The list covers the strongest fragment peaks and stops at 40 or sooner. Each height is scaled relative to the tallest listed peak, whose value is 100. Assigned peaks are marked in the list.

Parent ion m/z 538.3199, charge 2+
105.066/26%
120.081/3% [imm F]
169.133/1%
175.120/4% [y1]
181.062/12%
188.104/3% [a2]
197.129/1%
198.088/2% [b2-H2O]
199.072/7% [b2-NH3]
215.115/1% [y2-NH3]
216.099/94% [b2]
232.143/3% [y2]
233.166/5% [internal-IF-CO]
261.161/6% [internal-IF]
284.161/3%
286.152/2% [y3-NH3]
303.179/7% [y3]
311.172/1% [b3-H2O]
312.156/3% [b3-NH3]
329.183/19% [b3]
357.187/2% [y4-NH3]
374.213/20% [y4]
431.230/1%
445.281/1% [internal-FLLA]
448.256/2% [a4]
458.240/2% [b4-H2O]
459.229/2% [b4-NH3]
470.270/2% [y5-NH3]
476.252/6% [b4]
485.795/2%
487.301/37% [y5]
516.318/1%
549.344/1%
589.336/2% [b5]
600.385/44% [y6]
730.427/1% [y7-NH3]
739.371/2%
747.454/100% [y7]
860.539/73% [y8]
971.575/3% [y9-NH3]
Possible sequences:
  SQIFLLAAGR - 0.99
PTMs: none
Theoretical neutral mass: 1074.6186 Da
Explained intensity: 90%
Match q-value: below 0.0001
Protein match: Trigger factor (tig, Q72CE9)
Neutral mass: 1074.625 Da
Order not fixed by the main ion series: S1-Q2

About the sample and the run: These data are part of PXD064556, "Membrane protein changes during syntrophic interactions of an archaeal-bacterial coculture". Organisms in this study: Nitratidesulfovibrio vulgaris str. Hildenborough and Methanococcus maripaludis S2. Recorded for this sample: material: whole cells; medium: CCMA medium, anaerobic, 37 °C; time: stationary phase. The enzyme used for digestion was trypsin. Tandem mass spectra were obtained on Orbitrap Exploris 480 by means of HCD fragmentation.